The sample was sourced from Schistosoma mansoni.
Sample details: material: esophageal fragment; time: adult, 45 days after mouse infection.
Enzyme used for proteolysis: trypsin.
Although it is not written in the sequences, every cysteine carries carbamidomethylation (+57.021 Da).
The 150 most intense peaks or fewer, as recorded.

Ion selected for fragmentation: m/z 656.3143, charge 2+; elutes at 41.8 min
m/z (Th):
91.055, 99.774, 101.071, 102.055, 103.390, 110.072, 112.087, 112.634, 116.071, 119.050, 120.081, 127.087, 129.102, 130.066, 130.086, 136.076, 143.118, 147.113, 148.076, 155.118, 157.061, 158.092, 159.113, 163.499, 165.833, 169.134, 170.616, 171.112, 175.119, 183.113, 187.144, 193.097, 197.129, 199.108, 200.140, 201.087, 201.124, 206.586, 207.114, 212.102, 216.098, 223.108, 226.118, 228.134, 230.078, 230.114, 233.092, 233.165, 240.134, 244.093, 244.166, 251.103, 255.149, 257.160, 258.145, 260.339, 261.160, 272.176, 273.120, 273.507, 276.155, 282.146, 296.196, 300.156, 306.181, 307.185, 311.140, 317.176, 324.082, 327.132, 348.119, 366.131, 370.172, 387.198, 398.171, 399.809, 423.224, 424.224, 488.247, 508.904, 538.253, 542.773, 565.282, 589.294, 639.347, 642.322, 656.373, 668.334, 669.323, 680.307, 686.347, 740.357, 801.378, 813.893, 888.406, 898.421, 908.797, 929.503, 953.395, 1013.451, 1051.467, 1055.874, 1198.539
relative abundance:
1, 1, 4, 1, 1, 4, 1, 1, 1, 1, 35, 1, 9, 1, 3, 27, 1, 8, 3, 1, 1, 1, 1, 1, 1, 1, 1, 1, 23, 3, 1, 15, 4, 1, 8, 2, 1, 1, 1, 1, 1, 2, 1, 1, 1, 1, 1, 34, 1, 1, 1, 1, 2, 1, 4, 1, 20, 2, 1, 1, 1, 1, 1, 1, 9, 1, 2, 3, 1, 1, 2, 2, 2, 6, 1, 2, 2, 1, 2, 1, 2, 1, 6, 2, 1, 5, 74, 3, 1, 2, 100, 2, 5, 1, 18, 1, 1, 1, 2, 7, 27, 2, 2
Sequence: LFYSDPTTPDR
Reliability: firm
Molecular formula: C59H86N14O20
Calculated mass: 1310.6143 Da
Cleavages seen: 9 of 10
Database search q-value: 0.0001
Order not fixed by the main ion series: P9-D10
Assigned peaks: 112.087 immonium R-17 | 120.081 immonium F | 136.076 immonium Y | 158.092 y1-17 | 171.112 PT-28 internal | 175.119 y1 | 199.108 PT internal | 223.108 YS-28 internal | 233.092 YS-18 internal | 233.165 a2 | 251.103 YS internal | 261.160 b2 | 273.120 y2-17 | 282.146 PTT-18 internal | 300.156 PTT internal | 311.140 FY internal | 348.119 YSD-18 internal | 366.131 YSD internal | 370.172 y3-17 | 387.198 y3 | 398.171 FYS internal | 488.247 y4 | 589.294 y5 | 668.334 y6-18 | 669.323 y6-17 | 686.347 y6 | 801.378 y7 | 888.406 y8 | 1051.467 y9 | 1198.539 y10